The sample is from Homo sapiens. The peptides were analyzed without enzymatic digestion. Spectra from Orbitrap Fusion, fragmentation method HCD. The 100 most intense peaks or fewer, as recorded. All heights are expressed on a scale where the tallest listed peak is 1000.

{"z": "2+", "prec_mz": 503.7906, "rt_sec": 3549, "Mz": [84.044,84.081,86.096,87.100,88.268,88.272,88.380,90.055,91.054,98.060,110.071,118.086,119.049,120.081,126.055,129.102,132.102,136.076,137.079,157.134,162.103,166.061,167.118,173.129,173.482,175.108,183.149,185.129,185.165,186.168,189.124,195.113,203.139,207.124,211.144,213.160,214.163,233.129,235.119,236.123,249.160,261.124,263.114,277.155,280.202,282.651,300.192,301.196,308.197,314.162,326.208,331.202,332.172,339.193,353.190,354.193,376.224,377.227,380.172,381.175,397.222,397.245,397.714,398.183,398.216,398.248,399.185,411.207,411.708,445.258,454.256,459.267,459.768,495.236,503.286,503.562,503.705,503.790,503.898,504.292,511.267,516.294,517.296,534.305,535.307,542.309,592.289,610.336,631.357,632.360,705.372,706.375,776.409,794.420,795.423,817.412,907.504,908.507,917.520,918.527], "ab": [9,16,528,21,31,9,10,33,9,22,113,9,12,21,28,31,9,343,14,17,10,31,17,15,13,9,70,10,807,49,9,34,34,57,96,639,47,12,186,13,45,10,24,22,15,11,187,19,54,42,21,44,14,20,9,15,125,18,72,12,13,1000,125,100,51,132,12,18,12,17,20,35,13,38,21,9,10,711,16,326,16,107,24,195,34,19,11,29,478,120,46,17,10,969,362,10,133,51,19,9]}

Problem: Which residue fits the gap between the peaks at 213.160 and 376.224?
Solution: A difference of 163.064 is observed; it matches tyrosine (Y), residue mass 163.063.

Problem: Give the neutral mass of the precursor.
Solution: Using (m/z − 1.00728) × 2, the mass is 1005.567 Da.

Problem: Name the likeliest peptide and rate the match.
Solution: VLYPHPPLA [very high, 99%]

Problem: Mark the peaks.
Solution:
* 86.10 = L/I immonium
* 87.10 = L/I immonium M+1
* 90.06 = y(1)
* 110.07 = H immonium
* 136.08 = Y immonium
* 137.08 = Y immonium M+1
* 167.12 = internal-PP-CO
* 183.15 = internal-PL-CO
* 185.13 = y(2)-H2O
* 185.17 = a(2)
* 186.17 = a(2) M+1
* 195.11 = internal-PP
* 203.14 = y(2)
* 207.12 = internal-PH-CO
* 211.14 = internal-PL
* 213.16 = b(2)
* 214.16 = b(2) M+1
* 233.13 = internal-YP-CO
* 235.12 = internal-PH
* 236.12 = internal-PH M+1
* 249.16 = internal-LY-CO
* 261.12 = internal-YP
* 277.16 = internal-LY
* 300.19 = y(3)
* 301.20 = y(3) M+1
* 308.20 = internal-PPL
* 332.17 = internal-PHP
* 376.22 = b(3)
* 377.23 = b(3) M+1
* 397.25 = y(4)
* 397.71 = y(7)²⁺
* 398.18 = internal-YPH
* 398.22 = y(7)²⁺ M+1
* 399.19 = internal-YPH M+1
* 445.26 = internal-HPPL
* 454.26 = y(8)²⁺
* 459.27 = b(8)²⁺
* 459.77 = b(8)²⁺ M+1
* 495.24 = internal-YPHP
* 503.79 = precursor²⁺
* 504.29 = precursor²⁺ M+1
* 511.27 = internal-LYPH
* 534.31 = y(5)
* 535.31 = y(5) M+1
* 542.31 = internal-PHPPL
* 610.34 = b(5)
* 631.36 = y(6)
* 632.36 = y(6) M+1
* 794.42 = y(7)
* 795.42 = y(7) M+1
* 907.50 = y(8)
* 908.51 = y(8) M+1
* 917.52 = b(8)
* 918.53 = b(8) M+1

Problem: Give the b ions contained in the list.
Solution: b2, b3, b5 and b8.

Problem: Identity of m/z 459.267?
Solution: Peak at m/z 459.267, assigned b(8)²⁺: the first 8 residues (VLYPHPPL), charge 2+.

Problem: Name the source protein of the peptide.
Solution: Dystrophia myotonica WD repeat-containing protein (DMWD, Q09019), residues 449 to 457.

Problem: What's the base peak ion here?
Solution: You are looking at y(4) at m/z 397.245, which corresponds to the last 4 residues (PPLA), charge 1+.